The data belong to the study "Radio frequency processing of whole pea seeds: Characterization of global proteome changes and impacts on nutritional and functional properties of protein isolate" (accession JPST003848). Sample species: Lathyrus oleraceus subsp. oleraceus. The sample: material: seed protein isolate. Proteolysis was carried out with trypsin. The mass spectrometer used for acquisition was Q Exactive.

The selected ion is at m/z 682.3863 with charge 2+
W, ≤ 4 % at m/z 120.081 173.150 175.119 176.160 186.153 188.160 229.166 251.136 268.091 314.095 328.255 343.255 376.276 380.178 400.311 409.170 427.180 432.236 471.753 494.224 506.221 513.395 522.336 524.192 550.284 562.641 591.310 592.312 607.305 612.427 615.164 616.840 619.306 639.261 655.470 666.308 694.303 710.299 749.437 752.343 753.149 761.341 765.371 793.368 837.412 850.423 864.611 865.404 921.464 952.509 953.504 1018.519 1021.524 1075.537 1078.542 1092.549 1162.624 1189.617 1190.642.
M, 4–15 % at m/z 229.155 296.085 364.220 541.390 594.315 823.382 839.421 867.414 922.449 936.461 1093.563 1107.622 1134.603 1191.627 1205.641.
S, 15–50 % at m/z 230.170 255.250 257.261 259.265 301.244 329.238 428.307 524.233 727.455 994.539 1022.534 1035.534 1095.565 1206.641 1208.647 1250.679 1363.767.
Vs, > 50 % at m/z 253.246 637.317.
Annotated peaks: y2+ at 229.155, y5+ at 550.284, y6+ at 637.317, y7+ at 752.343, y8+ at 823.382, y9+ at 936.461, y10+ at 1035.534, b1+ at 329.238, b2+ at 428.307, b3+ at 541.390, b4+ at 612.427, b5+ at 727.455, b8+ at 1022.534, y6-H2O+ at 619.306, a1+ at 301.244, a2+ at 400.311, a3+ at 513.395, a8+ at 994.539, p+ at 1363.767, int SGE[+21.9819] at 296.085, int SGE[+21.9819]L at 409.170, whole tag at 230.170
Top hit: [+229.1629]-VVIADSGELPL, carrying a sodium ion in place of a proton (+21.982 Da) at an undetermined site (fairly confident)
Precursor neutral mass: 1362.758 Da